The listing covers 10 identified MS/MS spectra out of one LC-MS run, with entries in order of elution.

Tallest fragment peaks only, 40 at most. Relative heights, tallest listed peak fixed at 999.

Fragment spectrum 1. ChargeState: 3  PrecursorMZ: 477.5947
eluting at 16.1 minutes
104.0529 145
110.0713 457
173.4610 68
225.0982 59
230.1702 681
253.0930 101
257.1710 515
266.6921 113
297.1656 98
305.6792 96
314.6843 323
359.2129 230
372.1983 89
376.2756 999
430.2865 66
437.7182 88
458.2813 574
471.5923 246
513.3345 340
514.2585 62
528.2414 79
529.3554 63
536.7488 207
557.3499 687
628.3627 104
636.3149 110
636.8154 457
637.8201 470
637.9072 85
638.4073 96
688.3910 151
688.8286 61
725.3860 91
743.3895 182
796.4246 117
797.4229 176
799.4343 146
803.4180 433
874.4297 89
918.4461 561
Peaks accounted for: y1 (376.2756), y2 (513.3345), y2++ (257.1710), y3 (628.3627), y3++ (314.6843), y4 (743.3895), y4++ (372.1983), y5 (874.4297), y5++ (437.7182), b1 (359.2129), b2 (458.2813), b3 (557.3499), b4 (688.3910), b5 (803.4180), b6 (918.4461), y3-H2O++ (305.6792), a2 (430.2865), a3 (529.3554), precursor-H2O+++ (471.5923), int DH-CO (225.0982), int DH (253.0930), immonium M (104.0529), immonium H (110.0713), cleaved tag (230.1702)
Best hit: (tmt)-EVVMDDHK(tmt), probability 0.99
Modified residues: a TMT 6/10/11-plex tag on the N-terminus and a TMT 6/10/11-plex tag on K8
Order not shown by the fragments: none

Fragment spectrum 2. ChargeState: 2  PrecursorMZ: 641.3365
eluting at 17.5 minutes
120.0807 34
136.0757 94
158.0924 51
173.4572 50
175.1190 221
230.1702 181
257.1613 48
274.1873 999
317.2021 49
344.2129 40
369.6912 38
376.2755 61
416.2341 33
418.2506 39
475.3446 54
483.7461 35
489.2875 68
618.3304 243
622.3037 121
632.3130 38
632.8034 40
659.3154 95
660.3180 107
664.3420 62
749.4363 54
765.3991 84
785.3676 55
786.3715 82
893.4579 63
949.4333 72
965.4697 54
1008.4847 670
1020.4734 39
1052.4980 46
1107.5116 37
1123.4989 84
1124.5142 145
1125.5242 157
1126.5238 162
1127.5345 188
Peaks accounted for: y1 (175.1190), y2 (274.1873), y5 (664.3420), y8 (965.4697), b1 (317.2021), b2 (418.2506), b3 (489.2875), b4 (618.3304), b5 (765.3991), b6 (893.4579), b7 (1008.4847), y1-NH3 (158.0924), y2-NH3 (257.1613), immonium F (120.0807), cleaved tag (230.1702)
Best hit: (tmt)-STAEFQDVR, probability 0.99
Modified residues: a TMT 6/10/11-plex tag on the N-terminus
Order not shown by the fragments: none

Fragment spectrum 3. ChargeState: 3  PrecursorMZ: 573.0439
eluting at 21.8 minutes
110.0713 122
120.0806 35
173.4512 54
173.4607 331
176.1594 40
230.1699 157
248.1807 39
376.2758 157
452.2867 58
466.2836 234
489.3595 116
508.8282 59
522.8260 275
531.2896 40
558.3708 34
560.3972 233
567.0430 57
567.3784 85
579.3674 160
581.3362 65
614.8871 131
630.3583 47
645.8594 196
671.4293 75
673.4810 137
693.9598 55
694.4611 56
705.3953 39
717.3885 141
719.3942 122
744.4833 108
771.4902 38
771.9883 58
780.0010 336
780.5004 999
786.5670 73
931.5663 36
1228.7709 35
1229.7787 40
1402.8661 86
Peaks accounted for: y1 (376.2758), y2 (489.3595), y3 (560.3972), y4 (673.4810), y5 (786.5670), y8++ (693.9598), b4 (931.5663), b4++ (466.2836), b5++ (522.8260), b6++ (579.3674), b7 (1228.7709), b7++ (614.8871), b8++ (671.4293), precursor-H2O+++ (567.0430), cleaved tag (230.1699), precursor-H2O+++ iso1 (567.3784), y8++ iso1 (694.4611), b7 iso1 (1229.7787)
Best hit: (tmt)-TNK(tmt)EIIAIK(tmt), probability 0.99
Modified residues: a TMT 6/10/11-plex tag on the N-terminus, a TMT 6/10/11-plex tag on K3 and a TMT 6/10/11-plex tag on K9
Order not shown by the fragments: N2-E4

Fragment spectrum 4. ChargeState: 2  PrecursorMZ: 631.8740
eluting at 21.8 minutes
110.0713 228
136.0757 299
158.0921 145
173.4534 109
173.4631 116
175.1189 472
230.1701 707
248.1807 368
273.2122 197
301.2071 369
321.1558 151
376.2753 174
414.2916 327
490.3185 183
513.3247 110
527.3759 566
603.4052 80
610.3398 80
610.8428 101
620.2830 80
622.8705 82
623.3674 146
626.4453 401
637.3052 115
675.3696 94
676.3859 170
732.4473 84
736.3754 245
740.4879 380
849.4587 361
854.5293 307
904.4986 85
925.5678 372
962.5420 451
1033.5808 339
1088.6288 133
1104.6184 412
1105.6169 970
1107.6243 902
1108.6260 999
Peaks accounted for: y1 (175.1189), y5 (637.3052), y6 (736.3754), y7 (849.4587), y8 (962.5420), b1 (301.2071), b2 (414.2916), b3 (527.3759), b4 (626.4453), b5 (740.4879), b6 (854.5293), b7 (925.5678), b8 (1088.6288), y1-NH3 (158.0921), y2-NH3 (321.1558), y5-NH3 (620.2830), a1 (273.2122), precursor-H2O++ (622.8705), precursor-NH3++ (623.3674), immonium Y (136.0757), cleaved tag (230.1701)
Best hit: (tmt)-ALLVNNAYR, probability 0.99
Modified residues: a TMT 6/10/11-plex tag on the N-terminus
Order not shown by the fragments: none

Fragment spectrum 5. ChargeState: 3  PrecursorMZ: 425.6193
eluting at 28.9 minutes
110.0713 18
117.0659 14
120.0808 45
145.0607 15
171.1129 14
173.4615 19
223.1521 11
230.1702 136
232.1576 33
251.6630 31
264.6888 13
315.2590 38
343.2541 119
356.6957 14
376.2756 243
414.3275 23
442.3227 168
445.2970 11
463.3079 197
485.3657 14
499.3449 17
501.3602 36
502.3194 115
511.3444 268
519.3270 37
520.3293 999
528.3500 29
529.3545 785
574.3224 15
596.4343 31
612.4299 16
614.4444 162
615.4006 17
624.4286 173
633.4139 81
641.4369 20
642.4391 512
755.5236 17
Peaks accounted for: y1 (376.2756), y2 (463.3079), y2++ (232.1576), y3 (520.3293), y4 (633.4139), b1 (343.2541), b2 (442.3227), b3 (529.3545), b4 (642.4391), b5 (755.5236), y2-H2O (445.2970), y2-H2O++ (223.1521), y3-H2O (502.3194), y3-H2O++ (251.6630), y4-H2O (615.4006), b3-H2O (511.3444), b4-H2O (624.4286), a1 (315.2590), a2 (414.3275), a3 (501.3602), a4 (614.4444), int GS-CO (117.0659), int GS (145.0607), int IG (171.1129), cleaved tag (230.1702)
Best hit: (tmt)-LVSLIGSK(tmt), probability 0.99
Modified residues: a TMT 6/10/11-plex tag on the N-terminus and a TMT 6/10/11-plex tag on K8
Order not shown by the fragments: none

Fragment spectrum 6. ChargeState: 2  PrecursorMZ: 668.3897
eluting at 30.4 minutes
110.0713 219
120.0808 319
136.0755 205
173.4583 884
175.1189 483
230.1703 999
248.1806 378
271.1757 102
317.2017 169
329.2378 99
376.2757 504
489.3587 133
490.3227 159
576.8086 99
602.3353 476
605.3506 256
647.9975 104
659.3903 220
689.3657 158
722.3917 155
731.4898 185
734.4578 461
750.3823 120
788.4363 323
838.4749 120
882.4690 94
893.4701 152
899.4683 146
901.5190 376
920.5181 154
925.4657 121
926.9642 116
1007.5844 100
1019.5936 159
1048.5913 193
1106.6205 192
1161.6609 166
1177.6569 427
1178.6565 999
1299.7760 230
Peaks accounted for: y1 (175.1189), y6 (734.4578), y8 (920.5181), y9 (1019.5936), b1 (317.2017), b4 (602.3353), b5 (689.3657), b6 (788.4363), b7 (901.5190), b8 (1048.5913), b9 (1161.6609), y2-NH3 (271.1757), precursor-H2O++ (659.3903), immonium F (120.0808), cleaved tag (230.1703)
Best hit: (tmt)-SVADSVLFLR, probability 0.90
Modified residues: a TMT 6/10/11-plex tag on the N-terminus
Order not shown by the fragments: A3-D4

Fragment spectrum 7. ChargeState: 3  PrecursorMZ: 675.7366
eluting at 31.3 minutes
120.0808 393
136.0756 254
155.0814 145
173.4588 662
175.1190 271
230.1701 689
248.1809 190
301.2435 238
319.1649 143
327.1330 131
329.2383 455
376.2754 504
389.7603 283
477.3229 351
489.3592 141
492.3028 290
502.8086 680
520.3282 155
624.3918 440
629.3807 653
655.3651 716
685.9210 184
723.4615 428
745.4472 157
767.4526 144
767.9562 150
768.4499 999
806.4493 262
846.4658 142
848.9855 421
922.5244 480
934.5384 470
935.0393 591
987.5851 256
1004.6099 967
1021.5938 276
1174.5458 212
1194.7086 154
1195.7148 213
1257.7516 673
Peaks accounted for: y1 (175.1190), y4++ (389.7603), y6 (1004.6099), y6++ (502.8086), y9 (1257.7516), y9++ (629.3807), y10++ (685.9210), y11++ (767.4526), y12++ (848.9855), b1 (329.2383), b2 (492.3028), b3 (655.3651), b4 (768.4499), b6 (922.5244), b7 (1021.5938), y6-NH3 (987.5851), a1 (301.2435), int PG (155.0814), int YY (327.1330), immonium F (120.0808), immonium Y (136.0756), cleaved tag (230.1701), y11++ iso1 (767.9562)
Best hit: (tmt)-VYYLPGVPEVFK(tmt)R, probability 0.99
Modified residues: a TMT 6/10/11-plex tag on the N-terminus and a TMT 6/10/11-plex tag on K12
Order not shown by the fragments: P5-G6, P8-E9, V10-K12

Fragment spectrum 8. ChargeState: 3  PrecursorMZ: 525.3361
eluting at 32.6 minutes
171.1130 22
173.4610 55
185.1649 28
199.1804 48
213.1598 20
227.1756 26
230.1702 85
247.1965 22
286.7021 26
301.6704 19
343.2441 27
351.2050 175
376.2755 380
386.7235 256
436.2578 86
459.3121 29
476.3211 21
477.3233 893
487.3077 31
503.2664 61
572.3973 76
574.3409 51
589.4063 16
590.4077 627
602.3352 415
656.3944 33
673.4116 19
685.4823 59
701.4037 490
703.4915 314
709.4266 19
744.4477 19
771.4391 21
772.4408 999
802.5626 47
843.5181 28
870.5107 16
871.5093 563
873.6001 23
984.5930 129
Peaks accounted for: y1 (376.2755), y2 (477.3233), y3 (590.4077), y4 (703.4915), y5 (802.5626), y6 (873.6001), b3 (503.2664), b4 (602.3352), b5 (701.4037), b6 (772.4408), b7 (871.5093), b8 (984.5930), y2-H2O (459.3121), y3-H2O (572.3973), y3-H2O++ (286.7021), y4-H2O (685.4823), y4-H2O++ (343.2441), a4 (574.3409), a5 (673.4116), a6 (744.4477), a7 (843.5181), int VA (171.1130), int VL-CO (185.1649), int LL-CO (199.1804), int VL (213.1598), int LL (227.1756), cleaved tag (230.1702)
Best hit: (tmt)-SEGVVAVLLTK(tmt), probability 0.99
Modified residues: a TMT 6/10/11-plex tag on the N-terminus and a TMT 6/10/11-plex tag on K11
Order not shown by the fragments: S1-G3

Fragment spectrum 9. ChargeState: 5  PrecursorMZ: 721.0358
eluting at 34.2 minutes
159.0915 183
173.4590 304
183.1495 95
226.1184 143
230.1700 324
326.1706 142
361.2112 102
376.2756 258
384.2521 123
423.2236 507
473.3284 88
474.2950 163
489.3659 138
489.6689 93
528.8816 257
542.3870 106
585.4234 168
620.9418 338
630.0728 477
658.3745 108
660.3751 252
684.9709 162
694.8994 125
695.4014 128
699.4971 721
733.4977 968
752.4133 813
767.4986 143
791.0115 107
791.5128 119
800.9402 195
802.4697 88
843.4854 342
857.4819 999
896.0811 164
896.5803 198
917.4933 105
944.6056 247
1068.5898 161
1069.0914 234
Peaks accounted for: y1 (376.2756), y4 (699.4971), y5++ (528.8816), y6++ (585.4234), y7++ (620.9418), y8++ (684.9709), y9++ (733.4977), y10++ (791.0115), y12++ (896.0811), y13++ (944.6056), y13+++ (630.0728), b1 (361.2112), b2 (474.2950), b3 (660.3751), b5 (917.4933), b7++ (694.8994), b8++ (752.4133), b9++ (800.9402), b10++ (857.4819), b14++ (1068.5898), int PQ (226.1184), int DPL (326.1706), int DPLP (423.2236), int AIK(tmt) (542.3870), int ANK(tmt)D (658.3745), int PQAIK(tmt) (767.4986), immonium W (159.0915), cleaved tag (230.1700), b7++ iso1 (695.4014), y10++ iso1 (791.5128), y12++ iso1 (896.5803), b14++ iso1 (1069.0914)
Best hit: (tmt)-MIWWANK(tmt)DPLPPLDPQAIK(tmt)PILK(tmt), probability 0.99
Modified residues: a TMT 6/10/11-plex tag on the N-terminus, a TMT 6/10/11-plex tag on K7, a TMT 6/10/11-plex tag on K19 and a TMT 6/10/11-plex tag on K23
Order not shown by the fragments: W4-A5, N6-K7, P12-L13, P20-L22

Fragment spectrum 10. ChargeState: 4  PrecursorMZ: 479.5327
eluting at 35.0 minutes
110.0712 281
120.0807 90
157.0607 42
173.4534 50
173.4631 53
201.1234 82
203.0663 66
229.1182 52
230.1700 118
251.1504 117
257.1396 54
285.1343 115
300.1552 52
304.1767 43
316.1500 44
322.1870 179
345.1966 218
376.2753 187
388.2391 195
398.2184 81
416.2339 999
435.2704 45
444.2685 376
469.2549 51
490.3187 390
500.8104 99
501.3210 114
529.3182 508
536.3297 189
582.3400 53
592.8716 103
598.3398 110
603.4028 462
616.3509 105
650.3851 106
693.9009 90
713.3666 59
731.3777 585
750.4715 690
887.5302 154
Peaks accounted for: y1 (376.2753), y2 (490.3187), y3 (603.4028), y4 (750.4715), y5 (887.5302), y5++ (444.2685), y6++ (500.8104), y7++ (536.3297), y8++ (592.8716), y9++ (650.3851), y10++ (693.9009), b1 (345.1966), b2 (416.2339), b3 (529.3182), b4 (616.3509), b5 (731.3777), b4-H2O (598.3398), b5-H2O (713.3666), a2 (388.2391), a3 (501.3210), int LS (201.1234), int SD (203.0663), int DL (229.1182), int LH (251.1504), int HF-CO (257.1396), int HF (285.1343), int DLA (300.1552), int LSD (316.1500), int ALH (322.1870), int LHF (398.2184), int LALH (435.2704), int ALHF (469.2549), immonium H (110.0712), immonium F (120.0807), cleaved tag (230.1700)
Best hit: (tmt)-DALSDLALHFLNK(tmt), probability 0.99
Modified residues: a TMT 6/10/11-plex tag on the N-terminus and a TMT 6/10/11-plex tag on K13
Order not shown by the fragments: none

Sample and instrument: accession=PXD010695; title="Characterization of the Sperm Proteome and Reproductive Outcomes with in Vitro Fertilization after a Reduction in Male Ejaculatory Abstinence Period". Organism: Homo sapiens. Conditions of this sample: material: sperm from semen; clinical group: normal. The enzyme used for digestion was trypsin. Tandem mass spectra were obtained on Orbitrap Fusion by means of HCD fragmentation.